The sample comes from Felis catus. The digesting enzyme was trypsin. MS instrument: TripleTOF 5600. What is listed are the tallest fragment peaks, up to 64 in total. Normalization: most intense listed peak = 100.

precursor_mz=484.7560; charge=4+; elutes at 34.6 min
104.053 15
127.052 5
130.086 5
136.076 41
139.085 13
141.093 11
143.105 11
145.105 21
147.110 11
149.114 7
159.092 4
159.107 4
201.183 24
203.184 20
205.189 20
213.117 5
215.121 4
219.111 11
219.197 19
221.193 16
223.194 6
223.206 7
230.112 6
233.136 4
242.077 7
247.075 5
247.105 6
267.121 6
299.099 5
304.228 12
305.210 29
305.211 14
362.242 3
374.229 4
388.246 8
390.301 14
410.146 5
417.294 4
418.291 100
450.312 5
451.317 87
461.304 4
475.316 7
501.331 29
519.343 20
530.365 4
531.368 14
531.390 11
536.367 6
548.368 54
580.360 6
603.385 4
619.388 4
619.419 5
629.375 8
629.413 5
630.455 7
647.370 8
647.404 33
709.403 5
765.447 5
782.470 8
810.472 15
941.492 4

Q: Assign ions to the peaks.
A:
451.32,y1 +K(itraq8)
548.37,y2 +P
418.29,b1 +(itraq8)-L
519.34,b2 +T
647.40,b3 +Q
810.47,b4 +Y
941.49,b5 +M
501.33,b2-H2O
390.30,a1
619.42,a3
782.47,a4
230.11,internal TQ
247.08,internal MD
104.05,imm. M
136.08,imm. Y
305.21,tag ion

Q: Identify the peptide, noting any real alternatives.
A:
1. (itraq8)-LTQYMDGSGMPK(itraq8) (prob. 0.99)

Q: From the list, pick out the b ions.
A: b1, b2, b3, b4 and b5.

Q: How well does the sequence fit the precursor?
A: Error -5.5 ppm vs. calculated m/z 484.7587.